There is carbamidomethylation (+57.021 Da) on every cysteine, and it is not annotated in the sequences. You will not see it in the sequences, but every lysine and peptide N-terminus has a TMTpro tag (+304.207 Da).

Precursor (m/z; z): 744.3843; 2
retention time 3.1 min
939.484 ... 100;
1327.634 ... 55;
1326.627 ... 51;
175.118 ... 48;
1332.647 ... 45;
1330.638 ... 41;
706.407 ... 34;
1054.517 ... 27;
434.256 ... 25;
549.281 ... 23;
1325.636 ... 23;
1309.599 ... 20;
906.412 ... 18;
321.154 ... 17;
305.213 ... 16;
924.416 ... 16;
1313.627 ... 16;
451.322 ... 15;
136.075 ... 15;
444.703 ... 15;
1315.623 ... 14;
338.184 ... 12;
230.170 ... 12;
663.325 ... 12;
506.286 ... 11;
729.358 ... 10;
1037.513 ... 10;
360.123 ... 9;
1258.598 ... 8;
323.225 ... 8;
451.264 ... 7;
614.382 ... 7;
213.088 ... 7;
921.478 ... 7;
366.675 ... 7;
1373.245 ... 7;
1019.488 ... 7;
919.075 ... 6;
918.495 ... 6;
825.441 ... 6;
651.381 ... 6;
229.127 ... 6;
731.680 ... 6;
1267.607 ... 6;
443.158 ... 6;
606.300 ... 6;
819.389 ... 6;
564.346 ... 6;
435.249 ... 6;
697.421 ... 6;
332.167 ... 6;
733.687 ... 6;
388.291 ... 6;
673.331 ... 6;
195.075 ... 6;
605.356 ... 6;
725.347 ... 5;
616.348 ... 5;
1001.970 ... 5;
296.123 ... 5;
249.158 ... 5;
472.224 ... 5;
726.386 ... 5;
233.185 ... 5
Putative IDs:
  EN(deam)GGSSSILYR | firm
Modifications: deamidation on N2; Calculated monoisotopic mass: 1486.7588 Da; Precursor mass error: -3.2 ppm; Intensity explained: 42%; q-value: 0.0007; Measured neutral mass: 1486.754 Da; Order taken from the database: none
Annotation:
939.484 → y9
175.118 → y1
1054.517 → y10
434.256 → b1
549.281 → b2
906.412 → b7-H2O
321.154 → y2-NH3
305.213 → whole tag
924.416 → b7
136.075 → immonium Y
338.184 → y2
663.325 → b4
1037.513 → b8
451.264 → y3
921.478 → y9-H2O
1019.488 → b8-H2O
825.441 → y7
651.381 → y5
606.300 → b3
819.389 → b6-H2O
564.346 → y4

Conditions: Species of origin: Homo sapiens. Sample conditions: run type: fraction series; material: spinal cord tissue; extract: high-pH reversed-phase peptide fraction; fraction: 49. Enzyme: trypsin. Instrument: Orbitrap Astral; fragmentation: HCD.